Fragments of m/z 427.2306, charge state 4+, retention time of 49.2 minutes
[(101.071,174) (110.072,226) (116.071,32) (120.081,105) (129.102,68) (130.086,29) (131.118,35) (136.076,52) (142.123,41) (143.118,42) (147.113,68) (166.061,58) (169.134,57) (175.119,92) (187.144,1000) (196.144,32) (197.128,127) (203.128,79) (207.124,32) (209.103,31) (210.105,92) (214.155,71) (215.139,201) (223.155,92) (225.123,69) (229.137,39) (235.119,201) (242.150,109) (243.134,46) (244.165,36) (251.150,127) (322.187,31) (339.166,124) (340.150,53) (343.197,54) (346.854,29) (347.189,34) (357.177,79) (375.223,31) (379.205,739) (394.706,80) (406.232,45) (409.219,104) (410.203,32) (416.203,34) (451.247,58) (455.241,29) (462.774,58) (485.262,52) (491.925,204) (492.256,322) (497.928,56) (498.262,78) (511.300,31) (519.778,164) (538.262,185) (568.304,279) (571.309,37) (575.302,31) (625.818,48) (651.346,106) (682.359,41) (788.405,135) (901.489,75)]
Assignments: 175.119 [y1+ +R], 409.219 [y3+ +AY], 538.262 [y4+ +E], 651.346 [y5+ +I], 788.405 [y6+ +H], 394.706 [y6++], 901.489 [y7+ +L], 451.247 [y7++], 519.778 [y8++ +H], 346.854 [y8+++], 568.304 [y9++ +P], 379.205 [y9+++], 625.818 [y10++ +D], 682.359 [y11++ +L], 455.241 [y11+++], 497.928 [y12+++ +Q], 215.139 [b2+ +TL], 343.197 [b3+ +Q], 571.309 [b5+ +LD], 197.128 [b2-H2O+], 187.144 [a2+], 207.124 [int PH-CO], 214.155 [int LQ-CO], 223.155 [int HL-CO], 225.123 [int IE-H2O], 235.119 [int PH], 242.150 [int LQ], 243.134 [int IE], 251.150 [int HL], 357.177 [int QLD], 485.262 [int PHLH], 101.071 [immonium Q], 110.072 [immonium H], 136.076 [immonium Y], 347.189 [y8+++ iso1], 498.262 [y12+++ iso1]
Suggested sequence: TLQLDPHLHIEAYR
Est. probability: 99%
PTMs: none
Elemental formula: C77H120N22O22
Theoretical neutral mass: 1704.8948 Da
Explained intensity: 73%
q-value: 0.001
Protein match: Uncharacterized HTH-type transcriptional regulator YbfI (ybfI, O31449)
Protein positions: 7-20
Organism: Bacillus subtilis
Residues whose order the peaks leave open: T1-L2, A12-Y13

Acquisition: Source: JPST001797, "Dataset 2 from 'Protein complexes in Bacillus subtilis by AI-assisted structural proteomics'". Taxonomy: Bacillus subtilis subsp. subtilis str. 168. The sample: strain: 168; material: cell debris (insoluble fraction); treatment: in-cell crosslinking with DSSO; fraction: SCX 13. Protein cleavage by trypsin. MS used: Q Exactive HF.